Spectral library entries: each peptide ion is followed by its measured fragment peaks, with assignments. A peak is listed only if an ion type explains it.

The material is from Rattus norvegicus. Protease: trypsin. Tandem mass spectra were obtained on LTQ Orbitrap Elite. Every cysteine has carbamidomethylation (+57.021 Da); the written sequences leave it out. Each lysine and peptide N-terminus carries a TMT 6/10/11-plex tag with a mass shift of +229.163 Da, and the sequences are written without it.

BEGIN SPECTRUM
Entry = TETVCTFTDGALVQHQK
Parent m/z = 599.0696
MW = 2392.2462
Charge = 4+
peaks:
110.071, 19 <Imm-H>
120.081, 72 <Imm-F>
133.043, 38 <Imm-C(cam)>
221.128, 17 <internal TF-CO>
230.170, 23 <whole tag>
242.150, 10 <internal GAL>
244.093, 18 <internal DGA>
249.123, 9 <internal TF>
274.103, 11 <internal TDG>
321.200, 15 <y3++>
345.140, 15 <internal TDGA>
357.176, 9 <internal DGAL>
376.276, 46 <y1+>
376.715, 8 <y4-NH3++>
434.763, 10 <y5++>
460.261, 32 <b2+>
487.307, 9 <y2-NH3+>
491.306, 10 <y6++>
504.334, 50 <y2+>
533.313, 11 <a3+>
543.297, 24 <b3-H2O+>
555.334, 19 <y8++>
561.308, 100 <b3+>
612.849, 13 <y9++>
632.382, 15 <a4+>
641.393, 52 <y3+>
660.377, 61 <b4+>
663.373, 17 <y10++>
752.425, 15 <y4-NH3+>
769.452, 34 <y4+>
792.411, 8 <a5+>
820.406, 21 <b5+>
868.520, 20 <y5+>
903.444, 16 <b6-H2O+>
921.455, 14 <b6+>
END SPECTRUM
Assignment confidence: secure, 99%